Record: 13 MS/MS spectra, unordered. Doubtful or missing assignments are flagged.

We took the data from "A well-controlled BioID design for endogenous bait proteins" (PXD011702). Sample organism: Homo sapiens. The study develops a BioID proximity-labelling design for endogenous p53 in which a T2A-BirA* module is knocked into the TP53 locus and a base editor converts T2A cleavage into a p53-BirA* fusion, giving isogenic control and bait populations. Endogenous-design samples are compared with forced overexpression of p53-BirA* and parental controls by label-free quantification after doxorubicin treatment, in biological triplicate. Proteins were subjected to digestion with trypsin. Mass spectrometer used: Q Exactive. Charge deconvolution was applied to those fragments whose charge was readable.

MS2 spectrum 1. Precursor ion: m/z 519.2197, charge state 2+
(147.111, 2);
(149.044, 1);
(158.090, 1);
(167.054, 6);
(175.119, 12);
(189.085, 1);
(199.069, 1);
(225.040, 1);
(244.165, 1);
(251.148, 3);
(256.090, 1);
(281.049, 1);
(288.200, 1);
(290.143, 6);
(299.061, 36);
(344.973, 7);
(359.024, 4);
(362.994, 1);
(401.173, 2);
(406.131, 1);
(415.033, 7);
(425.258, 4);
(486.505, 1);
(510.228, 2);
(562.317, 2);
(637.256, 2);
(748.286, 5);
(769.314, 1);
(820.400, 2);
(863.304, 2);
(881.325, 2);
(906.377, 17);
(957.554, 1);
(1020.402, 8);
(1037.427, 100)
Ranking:
1. REDSMEDR, probability 90%
PTMs: none
Mass error: +0.5 ppm
Explained intensity: 53%
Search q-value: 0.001
Precursor neutral mass: 1036.425 Da
Fragment ions: 1037.427 is prec, 175.119 is y1, 290.143 is y2, 748.286 is b6, 863.304 is b7, 401.173 is b3, 637.256 is y5, 881.325 is y7, 158.090 is y1-NH3

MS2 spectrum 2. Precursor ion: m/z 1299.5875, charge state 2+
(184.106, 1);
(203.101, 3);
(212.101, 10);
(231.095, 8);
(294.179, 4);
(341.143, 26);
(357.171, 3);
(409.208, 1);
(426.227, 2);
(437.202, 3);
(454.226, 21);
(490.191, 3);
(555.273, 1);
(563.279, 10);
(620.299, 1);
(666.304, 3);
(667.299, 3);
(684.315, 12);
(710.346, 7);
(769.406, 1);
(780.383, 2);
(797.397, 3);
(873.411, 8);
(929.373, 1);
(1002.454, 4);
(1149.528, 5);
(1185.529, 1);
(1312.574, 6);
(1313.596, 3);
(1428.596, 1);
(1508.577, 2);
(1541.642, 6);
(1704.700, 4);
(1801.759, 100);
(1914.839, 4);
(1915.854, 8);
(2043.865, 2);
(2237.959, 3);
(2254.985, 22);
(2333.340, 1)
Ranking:
1. DRAHPAAEEEDDPDRPIEFSSSK, probability 60%
Precursor neutral mass: 2597.160 Da
Fragment ions: 1801.759 is b16, 684.315 is y6, 1915.854 is b17+i, 1914.839 is b17, 1704.700 is b15, 797.397 is y7, 666.304 is y6-H2O, 2237.959 is y20-H2O, 2043.865 is b18, 555.273 is y5

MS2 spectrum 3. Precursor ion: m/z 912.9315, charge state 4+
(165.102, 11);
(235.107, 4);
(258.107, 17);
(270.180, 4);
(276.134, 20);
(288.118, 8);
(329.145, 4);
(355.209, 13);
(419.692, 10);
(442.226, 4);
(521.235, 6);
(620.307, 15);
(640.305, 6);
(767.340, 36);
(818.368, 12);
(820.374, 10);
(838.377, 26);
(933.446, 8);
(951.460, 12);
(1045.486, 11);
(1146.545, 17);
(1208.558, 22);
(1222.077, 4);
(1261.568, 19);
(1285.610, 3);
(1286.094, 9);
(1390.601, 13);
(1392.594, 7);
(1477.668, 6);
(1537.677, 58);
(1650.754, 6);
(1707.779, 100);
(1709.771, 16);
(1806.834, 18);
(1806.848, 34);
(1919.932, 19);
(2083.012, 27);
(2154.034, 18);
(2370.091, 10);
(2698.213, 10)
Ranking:
1. FQSSAVM[+15.9949]ALQEAC[+58.0055]ESYLVGLFEDTNLC[+58.0055]VIHAK, probability 90%
Precursor neutral mass: 3647.697 Da
Fragment ions: 1707.779 is b30-NH3(2+), 767.340 is b7, 838.377 is b8, 1208.558 is b11, 276.134 is b2, 258.107 is internal-QE, 620.307 is b6, 355.209 is y3, 951.460 is b9, 2698.213 is y23, 820.374 is b8-H2O, 2370.091 is y20, 933.446 is b9-H2O, 521.235 is b5, 329.145 is internal-QEA, 270.180 is internal-LVG, 1285.610 is y22(2+)

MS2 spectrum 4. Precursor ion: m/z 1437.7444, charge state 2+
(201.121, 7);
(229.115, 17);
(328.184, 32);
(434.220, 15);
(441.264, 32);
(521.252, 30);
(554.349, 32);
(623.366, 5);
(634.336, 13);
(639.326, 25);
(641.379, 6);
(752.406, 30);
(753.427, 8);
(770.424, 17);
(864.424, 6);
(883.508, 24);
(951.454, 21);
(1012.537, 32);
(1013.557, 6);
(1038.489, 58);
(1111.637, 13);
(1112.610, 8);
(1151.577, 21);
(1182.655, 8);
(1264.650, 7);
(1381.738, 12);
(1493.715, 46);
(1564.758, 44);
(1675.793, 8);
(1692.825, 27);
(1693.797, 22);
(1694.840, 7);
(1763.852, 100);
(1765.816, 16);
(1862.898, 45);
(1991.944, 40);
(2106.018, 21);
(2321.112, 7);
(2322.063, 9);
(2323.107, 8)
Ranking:
1. DLVLLSEIEVAQANDIISSTEISSAEK, probability 99%
PTMs: none
Mass error: -0.5 ppm
Explained intensity: 84%
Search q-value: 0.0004
Precursor neutral mass: 2873.474 Da
Fragment ions: 1763.852 is y17, 1038.489 is y10, 1493.715 is y14, 1862.898 is y18, 1564.758 is y15, 1991.944 is y19, 441.264 is b4, 554.349 is b5, 328.184 is b3, 1012.537 is b9, 521.252 is y5, 752.406 is b7-H2O, 1692.825 is y16, 883.508 is b8, 951.454 is y9, 1151.577 is y11, 229.115 is b2, 770.424 is b7, 434.220 is y4, 634.336 is y6, 1381.738 is b13, 1182.655 is b11, 1675.793 is y16-NH3, 2321.112 is y22, 201.121 is a2, 1264.650 is y12, 641.379 is b6, 864.424 is y8, 623.366 is b6-H2O

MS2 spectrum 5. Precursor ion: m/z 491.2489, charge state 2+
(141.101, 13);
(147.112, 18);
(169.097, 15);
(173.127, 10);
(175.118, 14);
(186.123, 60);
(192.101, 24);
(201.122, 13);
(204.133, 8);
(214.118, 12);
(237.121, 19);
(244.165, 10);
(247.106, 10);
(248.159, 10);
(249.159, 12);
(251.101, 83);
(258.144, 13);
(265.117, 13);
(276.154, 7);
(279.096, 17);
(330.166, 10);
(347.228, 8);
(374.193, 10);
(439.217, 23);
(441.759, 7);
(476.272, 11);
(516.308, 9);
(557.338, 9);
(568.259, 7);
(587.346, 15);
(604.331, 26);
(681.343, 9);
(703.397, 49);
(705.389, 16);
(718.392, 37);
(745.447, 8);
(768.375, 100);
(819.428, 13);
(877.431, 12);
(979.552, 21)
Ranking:
1. DYVQEVTK, probability 99%
PTMs: none
Mass error: +1.8 ppm
Explained intensity: 30%
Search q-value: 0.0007
Precursor neutral mass: 980.483 Da
Fragment ions: 251.101 is a2, 703.397 is y6, 604.331 is y5, 147.112 is y1, 279.096 is b2, 476.272 is y4, 248.159 is y2, 330.166 is internal-EVT, 347.228 is y3

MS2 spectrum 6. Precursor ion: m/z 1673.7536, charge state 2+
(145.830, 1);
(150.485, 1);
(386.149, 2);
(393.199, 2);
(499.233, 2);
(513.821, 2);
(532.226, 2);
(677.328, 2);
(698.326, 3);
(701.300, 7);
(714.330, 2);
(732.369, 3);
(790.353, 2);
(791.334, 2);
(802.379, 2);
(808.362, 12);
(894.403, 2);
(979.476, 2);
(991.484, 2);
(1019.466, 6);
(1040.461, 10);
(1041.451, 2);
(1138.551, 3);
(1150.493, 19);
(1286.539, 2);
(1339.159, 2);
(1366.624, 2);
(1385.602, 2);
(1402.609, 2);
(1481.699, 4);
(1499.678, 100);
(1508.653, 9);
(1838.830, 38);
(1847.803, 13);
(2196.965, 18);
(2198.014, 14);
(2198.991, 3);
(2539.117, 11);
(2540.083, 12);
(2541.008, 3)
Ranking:
1. LYQSAGGMPGGMPGGFPGGGAPPSGGASSGPTIEEVD, probability 60%
Precursor neutral mass: 3345.493 Da
Fragment ions: 1499.678 is y16, 1838.830 is y21, 1150.493 is b12, 2196.965 is y25, 1847.803 is b21, 808.362 is b8, 2539.117 is y29, 1508.653 is b16, 1019.466 is b11, 790.353 is b8-H2O, 802.379 is y7, 1402.609 is y15, 1286.539 is b14-H2O, 677.328 is b7, 791.334 is b8-NH3

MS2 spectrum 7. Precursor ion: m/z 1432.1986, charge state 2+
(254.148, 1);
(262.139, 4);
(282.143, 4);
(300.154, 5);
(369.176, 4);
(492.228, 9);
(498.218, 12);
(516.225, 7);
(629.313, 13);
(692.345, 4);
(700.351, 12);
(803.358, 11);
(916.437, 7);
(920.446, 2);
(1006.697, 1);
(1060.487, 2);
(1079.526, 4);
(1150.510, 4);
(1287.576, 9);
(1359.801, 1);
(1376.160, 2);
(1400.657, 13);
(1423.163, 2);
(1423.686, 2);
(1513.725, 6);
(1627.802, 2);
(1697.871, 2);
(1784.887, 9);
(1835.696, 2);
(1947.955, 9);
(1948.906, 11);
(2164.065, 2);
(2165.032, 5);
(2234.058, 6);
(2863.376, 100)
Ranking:
1. [Acetyl]-ASVSELACIYSALILHDDEVTVTEDK, probability 99%
PTMs: acetylation on the N-terminus
Mass error: -0.6 ppm
Explained intensity: 88%
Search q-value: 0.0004
Precursor neutral mass: 2862.383 Da
Fragment ions: 2863.376 is prec, 1400.657 is y12, 629.313 is b6, 700.351 is b7, 498.218 is b5-H2O, 803.358 is b8, 1287.576 is y11, 492.228 is y4, 1947.955 is y17, 1784.887 is y16, 516.225 is b5, 916.437 is b9, 1513.725 is y13, 300.154 is b3, 282.143 is b3-H2O, 692.345 is y6, 1150.510 is y10, 262.139 is y2, 369.176 is b4-H2O, 1079.526 is b10, 1423.686 is prec-NH3(2+), 1697.871 is y15, 2164.065 is y19, 920.446 is y8

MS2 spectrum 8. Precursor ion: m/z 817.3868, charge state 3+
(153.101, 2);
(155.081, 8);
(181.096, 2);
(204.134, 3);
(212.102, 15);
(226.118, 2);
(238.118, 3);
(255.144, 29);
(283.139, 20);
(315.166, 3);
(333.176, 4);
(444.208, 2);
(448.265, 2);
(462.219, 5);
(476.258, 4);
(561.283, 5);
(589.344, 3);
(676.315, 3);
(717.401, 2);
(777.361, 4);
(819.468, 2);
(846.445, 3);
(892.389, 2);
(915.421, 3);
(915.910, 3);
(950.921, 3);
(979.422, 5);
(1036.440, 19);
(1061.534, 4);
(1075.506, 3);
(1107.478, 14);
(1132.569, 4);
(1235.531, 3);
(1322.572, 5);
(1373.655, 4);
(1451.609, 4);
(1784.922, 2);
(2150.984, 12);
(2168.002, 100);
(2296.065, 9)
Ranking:
1. GPGAPGLAHLQESQAGSDTDVEEGK, probability 99%
PTMs: none
Mass error: +1.2 ppm
Explained intensity: 89%
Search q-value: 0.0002
Precursor neutral mass: 2449.139 Da
Fragment ions: 2168.002 is y21, 255.144 is a4, 283.139 is b4, 1036.440 is y10, 212.102 is b3, 1107.478 is y11, 2150.984 is y21-NH3, 2296.065 is y23, 155.081 is b2, 462.219 is y4, 1322.572 is y13, 561.283 is y5, 979.422 is y9, 777.361 is y7, 1451.609 is y14, 333.176 is y3, 476.258 is internal-PGLAH, 589.344 is internal-PGLAHL, 204.134 is y2, 1075.506 is y21-H2O(2+), 676.315 is y6, 1235.531 is y12, 315.166 is y3-H2O, 950.921 is y18(2+), 892.389 is y8, 444.208 is y4-H2O, 226.118 is internal-PGA

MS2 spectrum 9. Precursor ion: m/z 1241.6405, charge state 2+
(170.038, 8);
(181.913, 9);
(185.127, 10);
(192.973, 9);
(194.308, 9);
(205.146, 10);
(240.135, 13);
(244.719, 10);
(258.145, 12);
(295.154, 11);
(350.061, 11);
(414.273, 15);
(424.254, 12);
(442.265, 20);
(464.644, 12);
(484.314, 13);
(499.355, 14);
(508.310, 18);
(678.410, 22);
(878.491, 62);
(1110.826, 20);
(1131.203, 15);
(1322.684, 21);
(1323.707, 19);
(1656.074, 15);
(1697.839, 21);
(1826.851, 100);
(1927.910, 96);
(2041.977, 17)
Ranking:
1. GTVLALTENNFDDTIAEGITFIK, probability 90%
PTMs: none
Mass error: +1.0 ppm
Explained intensity: 65%
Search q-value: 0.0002
Precursor neutral mass: 2481.266 Da
Fragment ions: 1826.851 is y16, 1927.910 is y17, 878.491 is y8, 678.410 is y6, 1697.839 is y15, 1322.684 is y12, 442.265 is b5, 508.310 is y4, 240.135 is b3-H2O, 424.254 is b5-H2O, 258.145 is b3, 185.127 is internal-LA

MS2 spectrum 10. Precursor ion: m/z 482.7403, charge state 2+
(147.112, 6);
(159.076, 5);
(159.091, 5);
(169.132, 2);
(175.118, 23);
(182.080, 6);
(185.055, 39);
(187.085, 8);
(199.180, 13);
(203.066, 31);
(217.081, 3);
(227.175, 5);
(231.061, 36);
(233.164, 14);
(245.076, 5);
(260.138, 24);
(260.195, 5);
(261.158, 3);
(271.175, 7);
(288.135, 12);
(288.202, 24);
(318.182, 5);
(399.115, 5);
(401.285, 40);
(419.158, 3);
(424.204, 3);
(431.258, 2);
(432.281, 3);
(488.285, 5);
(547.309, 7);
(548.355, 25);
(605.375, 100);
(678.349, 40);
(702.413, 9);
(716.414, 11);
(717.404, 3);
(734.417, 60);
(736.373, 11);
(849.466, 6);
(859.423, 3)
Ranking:
1. DDEGFIIR, probability 99%
PTMs: none
Mass error: -0.1 ppm
Explained intensity: 67%
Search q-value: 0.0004
Precursor neutral mass: 963.466 Da
Fragment ions: 605.375 is y5, 734.417 is y6, 401.285 is y3, 231.061 is b2, 203.066 is a2, 548.355 is y4, 288.202 is y2, 175.118 is y1, 233.164 is internal-FI-CO, 199.180 is internal-II-CO, 716.414 is y6-H2O, 271.175 is y2-NH3, 318.182 is internal-GFI, 245.076 is internal-DE, 399.115 is b4-H2O, 227.175 is internal-II, 217.081 is internal-DE-CO, 261.158 is internal-FI

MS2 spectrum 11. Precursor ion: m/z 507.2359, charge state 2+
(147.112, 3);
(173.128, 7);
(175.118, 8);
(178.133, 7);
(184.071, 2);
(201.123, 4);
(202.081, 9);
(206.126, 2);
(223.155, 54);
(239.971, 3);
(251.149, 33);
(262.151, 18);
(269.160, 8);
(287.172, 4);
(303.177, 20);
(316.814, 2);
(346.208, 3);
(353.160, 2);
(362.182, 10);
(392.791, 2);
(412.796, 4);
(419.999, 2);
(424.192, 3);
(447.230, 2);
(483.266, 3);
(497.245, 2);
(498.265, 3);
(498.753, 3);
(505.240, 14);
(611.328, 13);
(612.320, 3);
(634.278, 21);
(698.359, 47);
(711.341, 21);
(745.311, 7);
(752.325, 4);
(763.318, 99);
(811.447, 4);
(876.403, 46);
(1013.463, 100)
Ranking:
1. HIEEGGESR, probability 99%
PTMs: none
Mass error: -0.1 ppm
Explained intensity: 68%
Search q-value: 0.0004
Precursor neutral mass: 1012.457 Da
Fragment ions: 1013.463 is prec, 763.318 is y7, 223.155 is a2, 876.403 is y8, 251.149 is b2, 634.278 is y6, 262.151 is y2, 505.240 is y5, 362.182 is b3-H2O, 175.118 is y1, 745.311 is y7-H2O, 752.325 is b7

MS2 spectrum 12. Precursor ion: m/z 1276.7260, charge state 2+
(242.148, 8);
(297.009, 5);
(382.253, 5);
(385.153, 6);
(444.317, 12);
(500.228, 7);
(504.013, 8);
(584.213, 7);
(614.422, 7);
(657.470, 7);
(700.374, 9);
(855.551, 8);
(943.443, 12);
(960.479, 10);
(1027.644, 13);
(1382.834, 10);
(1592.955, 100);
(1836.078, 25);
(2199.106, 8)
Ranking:
1. AGLITNFNEPINQIATQIAVLIAK, probability 90%
PTMs: none
Mass error: +0.0 ppm
Explained intensity: 80%
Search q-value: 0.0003
Precursor neutral mass: 2551.437 Da
Fragment ions: 1592.955 is y15, 1836.078 is y17, 1027.644 is y10, 444.317 is y4, 943.443 is b9-NH3, 1382.834 is y13, 960.479 is b9, 700.374 is b7-NH3, 242.148 is b3, 855.551 is y8, 614.422 is y6

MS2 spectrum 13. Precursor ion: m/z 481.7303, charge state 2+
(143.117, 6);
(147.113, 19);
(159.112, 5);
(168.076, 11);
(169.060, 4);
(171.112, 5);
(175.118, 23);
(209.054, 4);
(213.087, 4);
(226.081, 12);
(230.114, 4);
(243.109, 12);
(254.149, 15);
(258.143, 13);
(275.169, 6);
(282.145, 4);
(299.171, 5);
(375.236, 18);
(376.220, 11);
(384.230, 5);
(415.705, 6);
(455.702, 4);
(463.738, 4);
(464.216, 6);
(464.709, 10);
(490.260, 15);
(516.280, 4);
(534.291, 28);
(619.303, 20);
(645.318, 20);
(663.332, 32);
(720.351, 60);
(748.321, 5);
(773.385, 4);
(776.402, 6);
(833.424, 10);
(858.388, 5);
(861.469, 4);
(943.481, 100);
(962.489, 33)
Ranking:
1. NQTEDSLR, probability 99%
PTMs: none
Mass error: -0.5 ppm
Explained intensity: 30%
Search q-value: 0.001
Precursor neutral mass: 961.446 Da
Fragment ions: 720.351 is y6, 175.118 is y1, 619.303 is y5, 375.236 is y3, 490.260 is y4, 226.081 is b2-NH3, 243.109 is b2, 415.705 is y7-H2O(2+)